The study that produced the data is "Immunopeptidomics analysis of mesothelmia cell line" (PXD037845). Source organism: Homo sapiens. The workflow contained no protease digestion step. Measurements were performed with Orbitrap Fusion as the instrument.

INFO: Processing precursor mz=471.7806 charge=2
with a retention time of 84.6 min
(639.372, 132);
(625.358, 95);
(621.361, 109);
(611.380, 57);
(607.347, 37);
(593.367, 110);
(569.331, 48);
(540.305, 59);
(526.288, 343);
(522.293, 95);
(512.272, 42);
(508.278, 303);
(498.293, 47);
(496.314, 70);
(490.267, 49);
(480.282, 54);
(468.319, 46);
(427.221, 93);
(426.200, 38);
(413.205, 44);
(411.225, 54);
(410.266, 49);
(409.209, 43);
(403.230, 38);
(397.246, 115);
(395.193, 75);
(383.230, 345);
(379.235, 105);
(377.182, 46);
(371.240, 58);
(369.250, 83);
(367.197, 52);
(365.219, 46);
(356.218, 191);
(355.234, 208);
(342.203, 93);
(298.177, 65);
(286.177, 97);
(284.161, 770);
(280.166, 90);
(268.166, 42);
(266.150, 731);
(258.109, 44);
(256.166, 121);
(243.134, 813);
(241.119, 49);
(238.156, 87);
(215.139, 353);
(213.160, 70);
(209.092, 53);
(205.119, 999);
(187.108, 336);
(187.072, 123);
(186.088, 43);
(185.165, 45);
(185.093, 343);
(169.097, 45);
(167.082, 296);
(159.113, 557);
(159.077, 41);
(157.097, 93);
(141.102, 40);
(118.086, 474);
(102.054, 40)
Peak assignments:
118.086 y1
205.119 y2
243.134 b2
356.218 b3
540.305 b5
639.372 b6
187.108 y2-H2O
286.177 y3-H2O
569.331 y6-H2O
522.293 b5-H2O
621.361 b6-H2O
215.139 a2
611.380 a6
266.150 internal-PSV-H2O
280.166 internal-IPS-H2O
284.161 internal-PSV
298.177 internal-IPS
383.230 internal-PSVV
397.246 internal-IPSV
427.221 internal-EIPS
102.054 immonium E
Leading candidate: IEIPSVVSV, 99%
Formula: C43H75N9O14
Theoretical neutral mass: 941.5433 Da
Share of listed intensity explained: 58%
Cleavages seen: 6 of 8
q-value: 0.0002
Stretches of unproven order: I1-E2, P4-S5